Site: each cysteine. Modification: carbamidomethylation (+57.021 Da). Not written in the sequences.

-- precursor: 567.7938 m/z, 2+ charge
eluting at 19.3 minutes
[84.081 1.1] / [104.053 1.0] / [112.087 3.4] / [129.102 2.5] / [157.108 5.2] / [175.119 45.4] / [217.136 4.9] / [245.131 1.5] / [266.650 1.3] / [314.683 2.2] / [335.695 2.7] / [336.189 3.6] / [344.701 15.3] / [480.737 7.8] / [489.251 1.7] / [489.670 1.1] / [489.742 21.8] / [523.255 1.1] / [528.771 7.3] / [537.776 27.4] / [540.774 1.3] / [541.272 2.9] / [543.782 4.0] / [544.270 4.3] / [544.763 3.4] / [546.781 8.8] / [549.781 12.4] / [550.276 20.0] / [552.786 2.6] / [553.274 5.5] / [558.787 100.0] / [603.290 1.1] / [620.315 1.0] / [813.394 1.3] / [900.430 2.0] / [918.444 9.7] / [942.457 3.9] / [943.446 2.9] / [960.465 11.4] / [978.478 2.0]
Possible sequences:
1. MISDRNSRR: low, 60%
Precursor neutral mass: 1133.573 Da
Assignments:
m/z 104.053: imm M
m/z 112.087: imm R-NH3
m/z 157.108: y1-H2O
m/z 175.119: y1
m/z 217.136: a2
m/z 245.131: b2
m/z 266.650: y4²⁺
m/z 335.695: y5-H2O²⁺
m/z 336.189: y5-NH3²⁺
m/z 344.701: y5²⁺
m/z 480.737: b8²⁺
m/z 558.787: precursor-H2O²⁺
m/z 603.290: b5
m/z 942.457: b8-H2O
m/z 943.446: b8-NH3
m/z 960.465: b8

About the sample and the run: The study covers Homo sapiens and Mus musculus. The sample was digested using trypsin. Mass spectrometer used: Q Exactive.